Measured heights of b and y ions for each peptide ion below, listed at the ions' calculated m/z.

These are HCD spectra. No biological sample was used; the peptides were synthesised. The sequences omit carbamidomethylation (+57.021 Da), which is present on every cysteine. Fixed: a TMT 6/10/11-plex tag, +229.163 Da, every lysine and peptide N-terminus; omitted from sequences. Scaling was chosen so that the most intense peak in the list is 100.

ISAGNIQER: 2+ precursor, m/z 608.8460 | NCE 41
> 175.1190;66 "y1"
> 304.1616;8 "y2"
> 343.2543;31 "b1"
> 430.2863;18 "b2"
> 432.2201;7 "y3"
> 501.3234;16 "b3"
> 545.3042;6 "y4"
> 558.3448;27 "b4"
> 659.3471;3 "y5"
> 672.3878;100 "b5"
> 716.3686;10 "y6"
> 785.4719;23 "b6"
> 787.4057;12 "y7"
> 874.4377;57 "y8"
> 913.5305;10 "b7"

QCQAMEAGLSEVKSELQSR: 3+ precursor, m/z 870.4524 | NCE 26
> 175.1190;43 "y1"
> 262.1510;22 "y2"
> 358.2288;78 "b1"
> 390.2096;9 "y3"
> 503.2936;52 "y4"
> 518.2595;17 "b2"
> 538.8167;30 "y7++"
> 588.3509;52 "y8++"
> 646.3180;26 "b3"
> 652.8722;17 "y9++"
> 696.3882;30 "y10++"
> 717.3551;61 "b4"
> 719.3682;57 "y6"
> 752.9302;17 "y11++"
> 781.4410;26 "y12++"
> 816.9595;100 "y13++"
> 848.3956;30 "b5"
> 881.4808;22 "y14++"
> 945.9945;70 "b13++"
> 947.0011;52 "y15++"
> 977.4382;65 "b6"
> 982.5197;43 "y16++"
> 989.5106;22 "b14++"
> 1046.5490;30 "y17++"
> 1048.4753;30 "b7"
> 1054.0319;65 "b15++"
> 1076.6261;35 "y7"
> 1105.4968;52 "b8"
> 1110.5739;39 "b16++"
> 1126.5642;78 "y18++"
> 1174.6031;26 "b17++"
> 1218.1191;48 "b18++"
> 1218.5808;100 "b9"
> 1304.7372;17 "y9"
> 1391.7692;35 "y10"
> 1434.6555;22 "b11"

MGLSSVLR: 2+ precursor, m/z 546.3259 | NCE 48
> 175.1190;100 "y1"
> 288.2030;10 "y2"
> 361.2107;18 "b1"
> 387.2714;5 "y3"
> 418.2321;35 "b2"
> 474.3035;4 "y4"
> 531.3162;26 "b3"
> 561.3355;5 "y5"
> 618.3483;34 "b4"
> 674.4196;2 "y6"
> 705.3802;36 "b5"
> 731.4410;9 "y7"
> 804.4487;4 "b6"

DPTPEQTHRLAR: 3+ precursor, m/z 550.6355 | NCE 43
> 175.1190;65 "y1"
> 246.1561;6 "y2"
> 326.7037;10 "y5++"
> 345.1971;100 "b1"
> 359.2401;13 "y3"
> 441.2568;29 "y7++"
> 442.2499;15 "b2"
> 543.2976;65 "b3"
> 554.3045;37 "y9++"
> 604.8284;6 "y10++"
> 646.3333;13 "b9++"
> 653.3547;100 "y11++"
> 702.8753;9 "b10++"
> 738.3939;7 "b11++"
> 769.3929;19 "b5"
> 897.4515;4 "b6"
> 1107.6018;6 "y9"